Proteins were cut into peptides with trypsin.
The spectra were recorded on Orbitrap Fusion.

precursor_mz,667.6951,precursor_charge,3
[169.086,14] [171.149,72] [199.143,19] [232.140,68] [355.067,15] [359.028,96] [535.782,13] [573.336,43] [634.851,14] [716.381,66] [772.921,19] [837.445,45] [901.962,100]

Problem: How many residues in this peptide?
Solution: 17 amino acid residues.

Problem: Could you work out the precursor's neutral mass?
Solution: In daltons, 2000.063, from (m/z − 1.00728) × 3.

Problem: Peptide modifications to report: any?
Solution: No modifications to list.

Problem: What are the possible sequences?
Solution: VVEELYVVRPEDLIDGR
Posterior probability: 99%

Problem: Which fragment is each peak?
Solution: 232.140 [y2], 573.336 [y5], 535.782 [y9(2+)], 634.851 [y11(2+)], 716.381 [y12(2+)], 772.921 [y13(2+)], 837.445 [y14(2+)], 901.962 [y15(2+)], 199.143 [b2], 171.149 [a2]